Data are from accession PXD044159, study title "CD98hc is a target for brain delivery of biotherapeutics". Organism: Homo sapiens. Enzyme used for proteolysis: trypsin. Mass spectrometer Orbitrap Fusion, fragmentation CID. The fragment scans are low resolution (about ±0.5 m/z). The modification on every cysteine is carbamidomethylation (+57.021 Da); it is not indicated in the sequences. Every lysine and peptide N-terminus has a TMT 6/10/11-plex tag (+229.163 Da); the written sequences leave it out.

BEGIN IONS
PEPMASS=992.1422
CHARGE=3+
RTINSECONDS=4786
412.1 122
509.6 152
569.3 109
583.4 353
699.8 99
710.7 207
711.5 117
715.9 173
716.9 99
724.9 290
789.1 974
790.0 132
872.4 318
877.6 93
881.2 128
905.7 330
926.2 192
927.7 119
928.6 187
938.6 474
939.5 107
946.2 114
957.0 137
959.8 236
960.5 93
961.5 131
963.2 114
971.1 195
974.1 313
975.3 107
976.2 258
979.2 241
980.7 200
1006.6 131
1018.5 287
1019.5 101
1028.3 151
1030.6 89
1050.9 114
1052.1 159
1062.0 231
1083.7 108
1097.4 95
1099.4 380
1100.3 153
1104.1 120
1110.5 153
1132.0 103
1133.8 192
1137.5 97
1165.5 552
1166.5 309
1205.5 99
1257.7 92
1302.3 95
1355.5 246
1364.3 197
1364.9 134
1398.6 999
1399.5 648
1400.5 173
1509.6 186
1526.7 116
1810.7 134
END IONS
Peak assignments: 872.4: y6, 1028.3: y8, 1099.4: y9, 1398.6: y12, 699.8: y12^2, 1526.7: y13, 905.7: y16^2, 979.2: y17^2, 1104.1: y19^2, 1018.5: b7, 509.6: b7^2, 1165.5: b8, 583.4: b8^2, 724.9: b11^2, 789.1: b12^2, 938.6: b15^2, 974.1: b16^2, 1052.1: b18^2, 1133.8: b19^2, 1137.5: a8, 881.2: b14^2 or b6, 1019.5: b7 M+1, 1100.3: y9 M+1, 1166.5: b8 M+1, 1399.5: y12 M+1
Possible peptides:
#1 HQGSELHFPSVQPSDAGVYICTCR (prob. 0.99)
Modified residues: only the fixed ones
Molecular formula: C125[13C]4H197N36[15N]O40S2
Share of listed intensity explained: 59%
Cleavages seen: 9 of 23
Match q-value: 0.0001
Protein: Basement membrane-specific heparan sulfate proteoglycan core protein (HSPG2, P98160)
Protein's organism: Homo sapiens
Observed mass: 2973.405 Da
Stretches of unproven order: H1-E5, L6-H7, P9-V11, P13-D15, G17-V18, I20-R24